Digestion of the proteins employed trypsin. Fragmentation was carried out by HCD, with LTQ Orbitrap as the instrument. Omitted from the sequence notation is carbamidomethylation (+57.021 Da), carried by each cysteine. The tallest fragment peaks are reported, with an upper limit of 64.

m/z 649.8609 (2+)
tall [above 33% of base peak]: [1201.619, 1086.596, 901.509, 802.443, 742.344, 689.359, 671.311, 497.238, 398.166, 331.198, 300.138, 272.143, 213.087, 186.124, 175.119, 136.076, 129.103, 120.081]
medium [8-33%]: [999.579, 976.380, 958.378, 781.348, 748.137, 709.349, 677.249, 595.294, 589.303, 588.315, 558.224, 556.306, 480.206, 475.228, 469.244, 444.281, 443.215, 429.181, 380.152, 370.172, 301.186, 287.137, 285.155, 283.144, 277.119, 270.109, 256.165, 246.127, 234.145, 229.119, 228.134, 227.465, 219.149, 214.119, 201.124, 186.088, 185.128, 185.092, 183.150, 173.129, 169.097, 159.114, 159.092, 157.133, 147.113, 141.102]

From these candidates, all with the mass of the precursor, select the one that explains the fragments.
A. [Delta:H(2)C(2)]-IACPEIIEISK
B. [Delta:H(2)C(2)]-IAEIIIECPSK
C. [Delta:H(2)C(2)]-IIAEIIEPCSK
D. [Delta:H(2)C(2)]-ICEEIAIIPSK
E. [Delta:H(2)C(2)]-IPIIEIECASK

It is D, [Delta:H(2)C(2)]-ICEEIAIIPSK. Matched b and y ions per candidate: 2 for A, 3 for B, 2 for C, 10 for D and 3 for E.

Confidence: 90%
Interpreted peaks: [(129.103, "y1-H2O"), (147.113, "y1"), (234.145, "y2"), (272.143, "a2"), (300.138, "b2"), (331.198, "y3"), (429.181, "b3"), (444.281, "y4"), (558.224, "b4"), (671.311, "b5"), (742.344, "b6"), (999.579, "y9")]